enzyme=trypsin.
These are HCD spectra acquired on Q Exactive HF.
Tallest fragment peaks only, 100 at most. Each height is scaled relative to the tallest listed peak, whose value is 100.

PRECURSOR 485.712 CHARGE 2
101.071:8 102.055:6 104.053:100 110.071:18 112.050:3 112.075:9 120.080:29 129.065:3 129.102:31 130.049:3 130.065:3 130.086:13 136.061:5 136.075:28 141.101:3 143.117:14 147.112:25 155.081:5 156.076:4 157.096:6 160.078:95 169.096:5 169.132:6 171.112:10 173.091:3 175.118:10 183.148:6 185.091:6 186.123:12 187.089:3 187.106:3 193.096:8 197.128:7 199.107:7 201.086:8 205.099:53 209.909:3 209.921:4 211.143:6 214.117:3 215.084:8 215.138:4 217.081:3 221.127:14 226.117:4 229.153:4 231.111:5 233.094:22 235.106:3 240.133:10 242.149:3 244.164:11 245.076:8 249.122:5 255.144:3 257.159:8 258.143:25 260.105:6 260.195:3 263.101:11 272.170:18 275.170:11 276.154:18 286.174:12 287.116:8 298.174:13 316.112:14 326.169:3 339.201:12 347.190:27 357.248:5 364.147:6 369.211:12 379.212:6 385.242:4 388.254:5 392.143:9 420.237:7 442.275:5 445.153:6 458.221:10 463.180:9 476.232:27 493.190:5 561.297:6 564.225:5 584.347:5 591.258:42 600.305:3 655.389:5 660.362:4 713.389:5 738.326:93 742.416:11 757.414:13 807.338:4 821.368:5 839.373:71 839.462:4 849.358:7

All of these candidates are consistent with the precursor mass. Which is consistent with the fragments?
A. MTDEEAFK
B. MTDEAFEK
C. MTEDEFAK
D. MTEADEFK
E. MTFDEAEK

Pick E, MTFDEAEK.

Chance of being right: 99%
Peak assignments: 102.055 (imm(E)) | 104.053 (imm(M)) | 120.080 (imm(F)) | 129.102 (y1-H2O) | 130.086 (y1-NH3) | 147.112 (y1) | 173.091 (int. EA-CO) | 201.086 (int. EA) | 205.099 (a2) | 215.084 (b2-H2O) | 217.081 (int. DE-CO) | 221.127 (int. TF-CO) | 231.111 (int. TF-H2O) | 233.094 (b2) | 235.106 (int. FD-CO) | 245.076 (int. DE) | 249.122 (int. TF) | 258.143 (y2-H2O) | 263.101 (int. FD) | 276.154 (y2) | 316.112 (int. DEA) | 347.190 (y3) | 364.147 (int. TFD) | 392.143 (int. FDE) | 445.153 (int. DEAE) | 458.221 (y4-H2O) | 463.180 (int. FDEA) | 476.232 (y4) | 493.190 (int. TFDE) | 591.258 (y5) | 738.326 (y6) | 821.368 (y7-H2O) | 839.373 (y7)